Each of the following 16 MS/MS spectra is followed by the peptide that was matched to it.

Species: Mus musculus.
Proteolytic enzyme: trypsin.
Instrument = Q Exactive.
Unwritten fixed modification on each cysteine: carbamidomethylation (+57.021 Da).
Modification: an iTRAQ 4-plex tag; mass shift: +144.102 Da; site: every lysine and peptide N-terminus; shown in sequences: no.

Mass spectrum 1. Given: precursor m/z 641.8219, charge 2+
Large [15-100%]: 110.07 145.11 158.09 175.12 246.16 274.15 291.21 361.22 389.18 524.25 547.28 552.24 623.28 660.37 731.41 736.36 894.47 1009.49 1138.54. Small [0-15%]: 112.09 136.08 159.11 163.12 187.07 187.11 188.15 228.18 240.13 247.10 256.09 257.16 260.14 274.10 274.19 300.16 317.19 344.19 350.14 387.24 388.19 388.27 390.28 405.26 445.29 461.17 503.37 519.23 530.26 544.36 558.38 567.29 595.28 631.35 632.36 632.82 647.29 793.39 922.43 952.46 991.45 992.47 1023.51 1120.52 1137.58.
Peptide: EDYALGESVR (prob. 0.99)
Chemical formula: C52[13C]3H87N14[15N]O20
Interpreted peaks:
| m/z | ion |
|---|---|
| 894.47 | y8 |
| 175.12 | y1 |
| 389.18 | b2 |
| 623.28 | b4 |
| 1009.49 | y9 |
| 274.15 | b1 |
| 145.11 | cleaved tag |
| 547.28 | y5 |
| 731.41 | y7 |
| 552.24 | b3 |
| 660.37 | y6 |
| 246.16 | a1 |
| 361.22 | y3 |
| 158.09 | y1-17 |
| 736.36 | b5 |
| 524.25 | a3 |
| 793.39 | b6 |
| 136.08 | imm(Y) |
| 344.19 | y3-17 |
| 159.11 | SV-28 internal |
| 922.43 | b7 |
| 257.16 | y2-17 |
| 632.82 | p-18^2+ |
| 350.14 | DYA internal |
| 991.45 | b8-18 |
| 274.19 | y2 |
| 300.16 | LGE internal |
| 274.10 | GES internal |
| 595.28 | a4 |
| 187.11 | SV internal |
| 530.26 | y5-17 |
| 187.07 | GE internal |
| 256.09 | GES-18 internal |
| 992.47 | y9-17 |
| 112.09 | imm(R-17) |

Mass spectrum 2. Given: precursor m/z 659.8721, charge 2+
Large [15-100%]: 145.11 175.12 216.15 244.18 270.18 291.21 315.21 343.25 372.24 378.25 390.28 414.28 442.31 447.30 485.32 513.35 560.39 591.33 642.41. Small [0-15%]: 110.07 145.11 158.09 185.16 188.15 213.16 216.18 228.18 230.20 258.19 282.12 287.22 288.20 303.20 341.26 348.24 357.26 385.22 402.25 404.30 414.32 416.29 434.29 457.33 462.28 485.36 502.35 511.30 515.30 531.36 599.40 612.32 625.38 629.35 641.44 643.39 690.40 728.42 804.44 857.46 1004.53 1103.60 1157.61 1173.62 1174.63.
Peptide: AVFEVNHSK (prob. 0.99)
Chemical formula: C54[13C]6H95N15[15N]2O16
Interpreted peaks:
| m/z | ion |
|---|---|
| 291.21 | y1 |
| 145.11 | cleaved tag |
| 378.25 | y2 |
| 216.15 | b1 |
| 591.33 | b4 |
| 315.21 | b2 |
| 110.07 | imm(H) |
| 515.30 | y3 |
| 188.15 | a1 |
| 629.35 | y4 |
| 1004.53 | y7 |
| 728.42 | y5 |
| 462.28 | b3 |
| 434.29 | a3 |
| 857.46 | y6 |
| 1103.60 | y8 |
| 690.40 | b5 |
| 804.44 | b6 |
| 287.22 | a2 |
| 612.32 | y4-17 |

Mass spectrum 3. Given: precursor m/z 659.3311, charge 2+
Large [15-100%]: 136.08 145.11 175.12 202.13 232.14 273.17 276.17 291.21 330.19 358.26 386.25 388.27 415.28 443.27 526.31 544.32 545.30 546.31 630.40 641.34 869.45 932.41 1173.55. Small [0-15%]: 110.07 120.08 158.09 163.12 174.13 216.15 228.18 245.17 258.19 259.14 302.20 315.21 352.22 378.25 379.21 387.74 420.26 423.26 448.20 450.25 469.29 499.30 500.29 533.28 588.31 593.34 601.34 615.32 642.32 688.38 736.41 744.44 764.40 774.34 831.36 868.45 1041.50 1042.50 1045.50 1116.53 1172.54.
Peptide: GALTGGYYDTR (prob. 0.99)
Chemical formula: C55[13C]3H88N15[15N]O19
Interpreted peaks:
| m/z | ion |
|---|---|
| 276.17 | y2 |
| 145.11 | cleaved tag |
| 175.12 | y1 |
| 273.17 | b2 |
| 526.31 | b5-18 |
| 202.13 | b1 |
| 386.25 | b3 |
| 932.41 | y8 |
| 358.26 | a3 |
| 136.08 | imm(Y) |
| 544.32 | b5 |
| 601.34 | b6 |
| 245.17 | a2 |
| 831.36 | y7 |
| 469.29 | b4-18 |
| 158.09 | y1-17 |
| 259.14 | y2-17 |
| 1042.50 | b9 |
| 174.13 | a1 |
| 736.41 | a7 |
| 764.40 | b7 |
| 1116.53 | y10 |
| 1045.50 | y9 |
| 774.34 | y6 |

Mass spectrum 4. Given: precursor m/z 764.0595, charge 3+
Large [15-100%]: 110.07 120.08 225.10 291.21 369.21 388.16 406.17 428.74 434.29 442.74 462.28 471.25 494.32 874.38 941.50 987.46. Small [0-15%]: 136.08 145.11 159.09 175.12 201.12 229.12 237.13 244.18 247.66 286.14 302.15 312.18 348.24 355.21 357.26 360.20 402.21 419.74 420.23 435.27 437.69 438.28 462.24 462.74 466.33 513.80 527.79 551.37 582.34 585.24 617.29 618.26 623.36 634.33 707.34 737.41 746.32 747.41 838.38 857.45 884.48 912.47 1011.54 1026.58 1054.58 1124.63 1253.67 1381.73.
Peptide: WDGDQQLFVTVSSTFSGK (prob. 0.99)
Chemical formula: C98[13C]6H156N24[15N]2O32
Interpreted peaks:
| m/z | ion |
|---|---|
| 120.08 | imm(F) |
| 291.21 | y1 |
| 874.38 | b6 |
| 987.46 | b7 |
| 145.11 | cleaved tag |
| 618.26 | b4 |
| 435.27 | y3 |
| 857.45 | y7 |
| 348.24 | y2 |
| 746.32 | b5 |
| 582.34 | y4 |
| 159.09 | imm(W) |

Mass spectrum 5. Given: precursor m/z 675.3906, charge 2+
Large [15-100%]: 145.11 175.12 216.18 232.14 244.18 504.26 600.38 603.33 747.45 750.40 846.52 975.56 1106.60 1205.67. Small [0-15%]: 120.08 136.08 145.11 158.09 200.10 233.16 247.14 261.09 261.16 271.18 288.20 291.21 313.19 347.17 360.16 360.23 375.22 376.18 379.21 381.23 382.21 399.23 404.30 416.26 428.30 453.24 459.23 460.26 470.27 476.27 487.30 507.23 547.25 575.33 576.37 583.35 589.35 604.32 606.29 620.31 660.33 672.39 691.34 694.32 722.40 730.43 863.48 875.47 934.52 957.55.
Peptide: VMEVFLAQLR (prob. 0.99)
Chemical formula: C59[13C]3H104N15[15N]O15S
Interpreted peaks:
| m/z | ion |
|---|---|
| 1106.60 | y9 |
| 747.45 | y6 |
| 504.26 | b3 |
| 846.52 | y7 |
| 175.12 | y1 |
| 975.56 | y8 |
| 145.11 | cleaved tag |
| 603.33 | b4 |
| 244.18 | b1 |
| 750.40 | b5 |
| 216.18 | a1 |
| 600.38 | y5 |
| 360.16 | MEV internal |
| 487.30 | y4 |
| 120.08 | imm(F) |
| 271.18 | y2-17 |
| 158.09 | y1-17 |
| 476.27 | a3 |
| 375.22 | b2 |
| 863.48 | b6 |
| 313.19 | LAQ internal |
| 261.09 | ME internal |
| 288.20 | y2 |
| 416.26 | y3 |
| 507.23 | MEVF internal |
| 261.16 | FL internal |
| 957.55 | y8-18 |
| 200.10 | AQ internal |
| 376.18 | EVF internal |
| 730.43 | y6-17 |
| 399.23 | y3-17 |
| 460.26 | FLAQ internal |
| 360.23 | VFL internal |
| 247.14 | VF internal |
| 722.40 | a5 |
| 233.16 | FL-28 internal |
| 470.27 | y4-17 |
| 934.52 | b7 |
| 583.35 | y5-17 |

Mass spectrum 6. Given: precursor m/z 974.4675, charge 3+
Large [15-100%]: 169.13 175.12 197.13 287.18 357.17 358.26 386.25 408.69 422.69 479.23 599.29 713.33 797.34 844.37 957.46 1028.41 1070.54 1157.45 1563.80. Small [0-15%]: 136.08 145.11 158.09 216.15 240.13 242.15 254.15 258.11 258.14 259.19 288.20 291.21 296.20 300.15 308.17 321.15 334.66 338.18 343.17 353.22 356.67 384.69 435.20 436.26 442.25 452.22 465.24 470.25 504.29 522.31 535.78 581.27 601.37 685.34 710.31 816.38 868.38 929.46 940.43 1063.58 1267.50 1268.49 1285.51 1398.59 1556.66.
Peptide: TSHENMLIPVVGTLQECASEENYR (prob. 0.99)
Chemical formula: C120[13C]3H197N34[15N]O43S2
Interpreted peaks:
| m/z | ion |
|---|---|
| 357.17 | b5^2+ |
| 844.37 | b6 |
| 957.46 | b7 |
| 713.33 | b5 |
| 169.13 | PV-28 internal |
| 422.69 | b6^2+ |
| 197.13 | PV internal |
| 1070.54 | b8 |
| 175.12 | y1 |
| 599.29 | b4 |
| 1028.41 | y8 |
| 479.23 | b7^2+ |
| 1157.45 | y9 |
| 797.34 | y6 |
| 868.38 | y7 |
| 816.38 | a6 |
| 452.22 | y3 |
| 929.46 | a7 |
| 1285.51 | y10 |
| 470.25 | b3 |
| 581.27 | y4 |
| 136.08 | imm(Y) |
| 442.25 | a3 |
| 296.20 | PVV internal |
| 300.15 | b4^2+ |
| 145.11 | cleaved tag |
| 158.09 | y1-17 |
| 435.20 | y3-17 |
| 353.22 | PVVG internal |
| 1556.66 | y13 |
| 338.18 | y2 |
| 685.34 | a5 |
| 321.15 | y2-17 |
| 940.43 | b7-17 |
| 242.15 | LQ internal |
| 1268.49 | y10-17 |
| 535.78 | b8^2+ |
| 1267.50 | y10-18 |
| 710.31 | y5 |
| 258.11 | QE internal |
| 258.14 | VGT internal |
| 1398.59 | y11 |
| 240.13 | VGT-18 internal |

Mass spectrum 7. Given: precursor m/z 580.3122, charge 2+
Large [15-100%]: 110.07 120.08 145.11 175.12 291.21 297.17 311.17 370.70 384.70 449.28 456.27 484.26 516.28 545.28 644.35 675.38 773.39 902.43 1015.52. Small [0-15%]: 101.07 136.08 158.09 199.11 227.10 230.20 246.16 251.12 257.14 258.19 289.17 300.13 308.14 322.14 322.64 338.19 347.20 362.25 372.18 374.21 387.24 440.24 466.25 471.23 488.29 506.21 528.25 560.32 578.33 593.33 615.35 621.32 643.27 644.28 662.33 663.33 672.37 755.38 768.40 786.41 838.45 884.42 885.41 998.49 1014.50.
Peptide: LEEVGNQAR (prob. 0.99)
Chemical formula: C45[13C]3H82N15[15N]O17
Interpreted peaks:
| m/z | ion |
|---|---|
| 902.43 | y8 |
| 175.12 | y1 |
| 145.11 | cleaved tag |
| 516.28 | b3 |
| 644.35 | y6 |
| 773.39 | y7 |
| 545.28 | y5 |
| 615.35 | b4 |
| 258.19 | b1 |
| 230.20 | a1 |
| 158.09 | y1-17 |
| 246.16 | y2 |
| 387.24 | b2 |
| 672.37 | b5 |
| 884.42 | y8-18 |
| 786.41 | b6 |
| 755.38 | y7-18 |
| 488.29 | a3 |
| 471.23 | y4-17 |
| 885.41 | y8-17 |
| 768.40 | b6-18 |
| 528.25 | y5-17 |
| 374.21 | y3 |
| 300.13 | GNQ internal |
| 101.07 | imm(Q) |

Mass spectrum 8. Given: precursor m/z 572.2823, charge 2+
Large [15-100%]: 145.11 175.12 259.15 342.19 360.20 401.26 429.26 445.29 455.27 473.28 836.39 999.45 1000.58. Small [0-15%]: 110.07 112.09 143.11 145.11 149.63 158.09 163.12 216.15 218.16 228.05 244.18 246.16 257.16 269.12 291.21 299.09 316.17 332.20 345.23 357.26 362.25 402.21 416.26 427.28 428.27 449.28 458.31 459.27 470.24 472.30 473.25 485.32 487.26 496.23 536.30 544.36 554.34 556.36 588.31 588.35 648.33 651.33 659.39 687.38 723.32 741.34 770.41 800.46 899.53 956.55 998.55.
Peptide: YGMGTSVER (prob. 0.90)
Chemical formula: C45[13C]3H78N13[15N]O16S
Interpreted peaks:
| m/z | ion |
|---|---|
| 175.12 | y1 |
| 145.11 | cleaved tag |
| 836.39 | y8 |
| 158.09 | y1-17 |
| 648.33 | y6 |
| 723.32 | b6-18 |
| 112.09 | imm(R-17) |
| 741.34 | b6 |
| 496.23 | b3 |

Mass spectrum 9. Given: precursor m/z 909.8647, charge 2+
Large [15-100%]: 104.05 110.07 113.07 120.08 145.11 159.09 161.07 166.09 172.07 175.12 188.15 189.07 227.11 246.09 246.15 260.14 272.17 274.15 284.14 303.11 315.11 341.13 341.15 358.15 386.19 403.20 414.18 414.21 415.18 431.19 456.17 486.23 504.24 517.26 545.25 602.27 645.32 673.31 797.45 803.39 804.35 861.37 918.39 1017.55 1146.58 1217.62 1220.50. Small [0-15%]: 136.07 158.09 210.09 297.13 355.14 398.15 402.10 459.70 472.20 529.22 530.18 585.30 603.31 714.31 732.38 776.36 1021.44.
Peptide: DPGMGAMGGMGGGMGGGMF (prob. 0.99)
Chemical formula: C70[13C]3H115N20[15N]O23S5
Interpreted peaks:
| m/z | ion |
|---|---|
| 673.31 | b6 |
| 260.14 | b1 |
| 918.39 | b9 |
| 104.05 | imm(M) |
| 602.27 | b5 |
| 414.21 | b3 |
| 120.08 | imm(F) |
| 545.25 | b4 |
| 804.35 | b7 |
| 172.07 | GGG internal |
| 1220.50 | b13 |
| 166.09 | y1 |
| 303.11 | GGMG internal |
| 645.32 | a6 |
| 517.26 | a4 |
| 861.37 | b8 |
| 145.11 | cleaved tag |
| 414.18 | PGMGA internal |
| 246.09 | GMG internal |
| 297.13 | y2 |
| 776.36 | a7 |

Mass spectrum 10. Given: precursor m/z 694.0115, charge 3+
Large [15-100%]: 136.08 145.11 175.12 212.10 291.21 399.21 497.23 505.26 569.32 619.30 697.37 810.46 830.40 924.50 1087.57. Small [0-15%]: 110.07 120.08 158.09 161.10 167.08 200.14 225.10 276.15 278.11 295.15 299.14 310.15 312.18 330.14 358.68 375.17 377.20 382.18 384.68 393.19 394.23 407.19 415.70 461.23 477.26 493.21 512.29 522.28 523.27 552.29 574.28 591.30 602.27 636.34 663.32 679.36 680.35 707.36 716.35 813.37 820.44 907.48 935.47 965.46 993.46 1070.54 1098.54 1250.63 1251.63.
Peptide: MTQNPNYYNLQGISHR (prob. 0.99)
Chemical formula: C87[13C]3H138N27[15N]O27S
Interpreted peaks:
| m/z | ion |
|---|---|
| 619.30 | b4 |
| 136.08 | imm(Y) |
| 569.32 | y5 |
| 830.40 | b6 |
| 924.50 | y8 |
| 175.12 | y1 |
| 505.26 | b3 |
| 697.37 | y6 |
| 212.10 | NP internal |
| 810.46 | y7 |
| 1087.57 | y9 |
| 399.21 | y3 |
| 145.11 | cleaved tag |
| 907.48 | y8-17 |
| 993.46 | b7 |
| 680.35 | y6-17 |
| 591.30 | a4 |
| 382.18 | y3-17 |
| 110.07 | imm(H) |
| 602.27 | b4-17 |
| 312.18 | y2 |
| 377.20 | b2 |
| 1070.54 | y9-17 |
| 225.10 | SH internal |
| 375.17 | PNY internal |
| 276.15 | b1 |
| 1251.63 | y10 isotope |
| 278.11 | NY internal |
| 813.37 | b6-17 |
| 477.26 | a3 |
| 716.35 | b5 |
| 1250.63 | y10 |
| 965.46 | a7 |
| 295.15 | y2-17 |
| 512.29 | y4 |
| 158.09 | y1-17 |
| 552.29 | y5-17 |
| 679.36 | y6-18 |

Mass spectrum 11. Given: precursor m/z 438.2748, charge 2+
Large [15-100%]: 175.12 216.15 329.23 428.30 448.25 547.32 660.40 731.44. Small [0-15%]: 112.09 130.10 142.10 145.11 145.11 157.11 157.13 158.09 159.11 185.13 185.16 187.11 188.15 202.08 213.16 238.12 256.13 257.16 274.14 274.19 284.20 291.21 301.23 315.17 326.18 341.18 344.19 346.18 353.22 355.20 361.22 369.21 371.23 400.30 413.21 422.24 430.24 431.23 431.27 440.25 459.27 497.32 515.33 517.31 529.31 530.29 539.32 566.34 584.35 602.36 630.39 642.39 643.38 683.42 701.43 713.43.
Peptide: ALVSSVR (prob. 0.99)
Chemical formula: C35[13C]3H70N11[15N]O11
Interpreted peaks:
| m/z | ion |
|---|---|
| 175.12 | y1 |
| 660.40 | y6 |
| 547.32 | y5 |
| 448.25 | y4 |
| 329.23 | b2 |
| 216.15 | b1 |
| 428.30 | b3 |
| 158.09 | y1-17 |
| 188.15 | a1 |
| 257.16 | y2-17 |
| 145.11 | cleaved tag |
| 431.23 | y4-17 |
| 256.13 | VSS-18 internal |
| 584.35 | b5-18 |
| 497.32 | b4-18 |
| 344.19 | y3-17 |
| 187.11 | VS internal |
| 400.30 | a3 |
| 515.33 | b4 |
| 301.23 | a2 |
| 274.19 | y2 |
| 159.11 | VS-28 internal |
| 361.22 | y3 |
| 213.16 | LV internal |
| 602.36 | b5 |
| 701.43 | b6 |
| 642.39 | y6-18 |
| 530.29 | y5-17 |
| 112.09 | imm(R-17) |
| 185.16 | LV-28 internal |
| 274.14 | VSS internal |
| 643.38 | y6-17 |
| 683.42 | b6-18 |
| 529.31 | y5-18 |
| 430.24 | y4-18 |
| 157.11 | y1-18 |

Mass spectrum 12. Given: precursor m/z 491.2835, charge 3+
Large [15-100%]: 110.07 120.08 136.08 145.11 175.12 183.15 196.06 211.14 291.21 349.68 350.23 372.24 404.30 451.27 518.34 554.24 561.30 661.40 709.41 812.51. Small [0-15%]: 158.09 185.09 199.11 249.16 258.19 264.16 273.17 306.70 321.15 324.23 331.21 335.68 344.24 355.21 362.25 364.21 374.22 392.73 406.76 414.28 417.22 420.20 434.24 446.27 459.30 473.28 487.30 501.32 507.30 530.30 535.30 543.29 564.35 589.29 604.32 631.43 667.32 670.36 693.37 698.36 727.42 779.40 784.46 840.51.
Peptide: LSTDHIPILYR (prob. 0.99)
Chemical formula: C65[13C]3H110N17[15N]O18
Interpreted peaks:
| m/z | ion |
|---|---|
| 561.30 | b4 |
| 661.40 | y5 |
| 110.07 | imm(H) |
| 136.08 | imm(Y) |
| 175.12 | y1 |
| 183.15 | IP-28 internal |
| 145.11 | cleaved tag |
| 349.68 | b5^2+ |
| 451.27 | y3 |
| 211.14 | IP internal |
| 698.36 | b5 |
| 670.36 | a5 |
| 564.35 | y4 |
| 324.23 | IPI internal |
| 321.15 | y2-17 |
| 434.24 | y3-17 |
| 258.19 | b1 |
| 331.21 | y5^2+ |
| 543.29 | b4-18 |
| 158.09 | y1-17 |
| 446.27 | b3 |

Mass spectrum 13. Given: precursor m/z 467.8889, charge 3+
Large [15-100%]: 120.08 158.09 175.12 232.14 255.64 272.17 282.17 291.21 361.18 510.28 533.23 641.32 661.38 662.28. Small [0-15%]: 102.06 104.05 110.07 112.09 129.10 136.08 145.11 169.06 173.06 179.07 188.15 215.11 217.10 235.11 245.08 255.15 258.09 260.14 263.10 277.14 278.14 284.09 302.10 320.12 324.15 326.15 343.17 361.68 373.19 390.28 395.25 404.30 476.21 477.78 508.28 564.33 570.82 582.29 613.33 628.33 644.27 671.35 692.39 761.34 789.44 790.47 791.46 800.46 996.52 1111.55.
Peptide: HIDMVEGDEGR (prob. 0.99)
Chemical formula: C54[13C]3H92N17[15N]O21S
Interpreted peaks:
| m/z | ion |
|---|---|
| 510.28 | b3 |
| 361.18 | y3 |
| 533.23 | y5 |
| 255.64 | b3^2+ |
| 662.28 | y6 |
| 232.14 | y2 |
| 175.12 | y1 |
| 641.32 | b4 |
| 282.17 | b1 |
| 158.09 | y1-17 |
| 644.27 | y6-18 |
| 145.11 | cleaved tag |
| 395.25 | b2 |
| 110.07 | imm(H) |
| 343.17 | y3-18 |
| 102.06 | imm(E) |
| 104.05 | imm(M) |
| 215.11 | y2-17 |
| 613.33 | a4 |
| 284.09 | EGD-18 internal |
| 476.21 | y4 |
| 761.34 | y7 |
| 112.09 | imm(R-17) |
| 245.08 | DE internal |
| 302.10 | EGD internal |
| 173.06 | GD internal |

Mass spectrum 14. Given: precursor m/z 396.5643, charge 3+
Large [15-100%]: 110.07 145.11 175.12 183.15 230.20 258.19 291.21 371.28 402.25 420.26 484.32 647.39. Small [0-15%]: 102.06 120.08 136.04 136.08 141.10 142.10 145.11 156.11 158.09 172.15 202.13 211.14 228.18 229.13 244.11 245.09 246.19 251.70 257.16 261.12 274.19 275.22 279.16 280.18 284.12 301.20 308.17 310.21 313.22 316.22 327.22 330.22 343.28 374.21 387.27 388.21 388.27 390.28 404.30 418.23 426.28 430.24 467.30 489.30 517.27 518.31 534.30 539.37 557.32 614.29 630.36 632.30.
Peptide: LIPADNEK (prob. 0.90)
Chemical formula: C47[13C]6H90N12[15N]2O16
Interpreted peaks:
| m/z | ion |
|---|---|
| 291.21 | y1 |
| 371.28 | b2 |
| 145.11 | cleaved tag |
| 258.19 | b1 |
| 402.25 | y2-18 |
| 420.26 | y2 |
| 230.20 | a1 |
| 632.30 | y4-17 |
| 517.27 | y3-17 |
| 274.19 | y1-17 |
| 284.12 | PAD internal |
| 534.30 | y3 |
| 343.28 | a2 |
| 539.37 | b4 |
| 102.06 | imm(E) |

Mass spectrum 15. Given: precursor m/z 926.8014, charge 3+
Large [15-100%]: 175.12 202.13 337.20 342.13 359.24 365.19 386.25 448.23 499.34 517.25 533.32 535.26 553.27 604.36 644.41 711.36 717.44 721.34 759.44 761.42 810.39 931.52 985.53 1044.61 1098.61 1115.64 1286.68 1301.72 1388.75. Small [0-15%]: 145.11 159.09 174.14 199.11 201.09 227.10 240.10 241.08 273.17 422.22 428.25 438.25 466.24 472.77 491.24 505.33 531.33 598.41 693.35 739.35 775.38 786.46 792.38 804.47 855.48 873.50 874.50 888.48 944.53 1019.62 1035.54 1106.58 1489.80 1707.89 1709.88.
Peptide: QLFALSCAAEEQGMLPEDLSGVIR (prob. 0.99)
Chemical formula: C117[13C]3H196N31[15N]O39S2
Interpreted peaks:
| m/z | ion |
|---|---|
| 985.53 | y9 |
| 604.36 | b4 |
| 175.12 | y1 |
| 644.41 | y6 |
| 717.44 | b5 |
| 533.32 | b3 |
| 342.13 | PED internal |
| 1098.61 | y10 |
| 759.44 | y7 |
| 386.25 | b2 |
| 1286.68 | y12 |
| 786.46 | b6-18 |
| 273.17 | b1 |
| 804.47 | b6 |
| 1035.54 | b8 |
| 888.48 | y8 |
| 1106.58 | b9 |
| 531.33 | y5 |
| 145.11 | cleaved tag |
| 505.33 | a3 |

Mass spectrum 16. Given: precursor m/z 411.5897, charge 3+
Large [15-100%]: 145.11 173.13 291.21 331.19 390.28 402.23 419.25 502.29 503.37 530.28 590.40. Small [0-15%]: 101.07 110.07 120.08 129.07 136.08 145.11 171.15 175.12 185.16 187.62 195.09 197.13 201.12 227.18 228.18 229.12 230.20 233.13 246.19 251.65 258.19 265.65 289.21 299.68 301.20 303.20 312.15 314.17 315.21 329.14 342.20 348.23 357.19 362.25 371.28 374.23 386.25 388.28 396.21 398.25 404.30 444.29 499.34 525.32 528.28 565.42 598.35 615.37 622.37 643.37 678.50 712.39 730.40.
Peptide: WAQISLVK (prob. 0.99)
Chemical formula: C53[13C]6H97N13[15N]2O13
Interpreted peaks:
| m/z | ion |
|---|---|
| 291.21 | y1 |
| 390.28 | y2 |
| 530.28 | b3 |
| 402.23 | b2 |
| 503.37 | y3 |
| 145.11 | cleaved tag |
| 502.29 | a3 |
| 331.19 | b1 |
| 173.13 | IS-28 internal |
| 590.40 | y4 |
| 712.39 | b5-18 |
| 201.12 | IS internal |
| 643.37 | b4 |
| 101.07 | imm(Q) |
| 730.40 | b5 |
| 615.37 | a4 |
| 303.20 | a1 |
| 374.23 | a2 |